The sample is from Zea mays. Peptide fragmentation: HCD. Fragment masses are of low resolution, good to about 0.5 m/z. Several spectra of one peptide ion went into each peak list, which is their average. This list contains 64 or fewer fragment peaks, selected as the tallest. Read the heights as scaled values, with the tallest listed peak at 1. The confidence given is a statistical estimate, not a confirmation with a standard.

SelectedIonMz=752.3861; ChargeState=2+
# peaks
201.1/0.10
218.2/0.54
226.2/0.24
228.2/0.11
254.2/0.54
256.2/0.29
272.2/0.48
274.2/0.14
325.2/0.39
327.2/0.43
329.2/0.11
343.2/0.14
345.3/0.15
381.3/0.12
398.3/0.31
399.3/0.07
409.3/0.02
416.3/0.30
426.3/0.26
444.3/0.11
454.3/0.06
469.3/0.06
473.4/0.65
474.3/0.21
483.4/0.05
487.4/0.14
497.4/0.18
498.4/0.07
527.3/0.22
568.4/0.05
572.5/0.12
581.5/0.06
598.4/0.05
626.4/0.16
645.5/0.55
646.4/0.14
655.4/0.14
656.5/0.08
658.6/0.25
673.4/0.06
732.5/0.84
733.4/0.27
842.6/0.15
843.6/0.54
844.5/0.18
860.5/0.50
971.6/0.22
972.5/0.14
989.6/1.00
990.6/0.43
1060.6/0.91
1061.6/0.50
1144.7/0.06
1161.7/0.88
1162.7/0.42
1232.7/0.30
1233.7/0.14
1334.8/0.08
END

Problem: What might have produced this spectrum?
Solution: VATATAEQSGDGVVAK
Estimated probability: 0.99
Runners-up: none close

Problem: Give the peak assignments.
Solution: y(2) (218.2) | y(5) (473.4) | y(7) (645.5) | y(8) (732.5) | y(9) (860.5) | y(10) (989.6) | y(11) (1060.6) | y(12) (1161.7) | y(12)^2 (581.5) | y(13) (1232.7) | b(3) (272.2) | b(4) (343.2) | b(5) (444.3) | y(2)-NH3 (201.1) | y(4)-H2O (398.3) | y(10)-H2O (971.6) | y(12)-NH3 (1144.7) | y(12)-H2O^2 (572.5) | y(14)-H2O^2 (658.6) | b(3)-H2O (254.2) | b(4)-H2O (325.2) | b(5)-H2O (426.3) | b(6)-H2O (497.4) | b(7)-H2O (626.4) | a(6) (487.4) | y(4) or a(5) (416.3) | y(9)-H2O or b(9)-NH3 (842.6) | y(5) isotope (474.3) | y(7) isotope (646.4) | y(8) isotope (733.4) | y(10) isotope (990.6) | y(11) isotope (1061.6) | y(12) isotope (1162.7) | y(13) isotope (1233.7)

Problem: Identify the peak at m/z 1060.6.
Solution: That's y(11) at m/z 1060.6, in other words the last 11 residues (AEQSGDGVVAK), charge 1+.

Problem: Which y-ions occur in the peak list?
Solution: y2, y5, y7, y8, y9, y10, y11, y12 and y13.

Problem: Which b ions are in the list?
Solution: b3, b4 and b5.